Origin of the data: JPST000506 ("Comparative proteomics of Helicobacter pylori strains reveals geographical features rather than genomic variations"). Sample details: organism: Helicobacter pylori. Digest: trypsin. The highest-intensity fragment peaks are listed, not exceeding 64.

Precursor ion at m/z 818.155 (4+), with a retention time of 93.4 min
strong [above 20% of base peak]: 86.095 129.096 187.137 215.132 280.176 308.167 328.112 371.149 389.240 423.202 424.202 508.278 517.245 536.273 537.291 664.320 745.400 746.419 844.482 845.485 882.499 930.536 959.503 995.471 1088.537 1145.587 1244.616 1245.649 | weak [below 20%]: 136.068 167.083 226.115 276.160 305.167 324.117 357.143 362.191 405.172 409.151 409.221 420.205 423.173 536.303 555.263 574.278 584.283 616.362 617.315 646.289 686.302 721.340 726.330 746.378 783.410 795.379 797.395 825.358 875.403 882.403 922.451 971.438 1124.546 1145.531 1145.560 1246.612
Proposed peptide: [Carbamidomethyl]-HLDIPIAISDATSLTEAGYVGEDVENILTR
How sure: 30%
Not ruled out: H[Carbamidomethyl]LDIPIAISDATSLTEAGYVGEDVENILTR (10%); anything else (60%)
These differ only in where the modification sits.
Labelled peaks for the first candidate: imm L/I 86.095, y_2 276.160, a_2 280.176, b_2 308.167, y_3 389.240, b_7++ 409.221, b_3 423.202, b_4 536.273, y_5 616.362, y_6 745.400, b_6 746.419, y_7 844.482, b_8 930.536, y_8 959.503, y_9 1088.537, y_10 1145.587, y_11 1244.616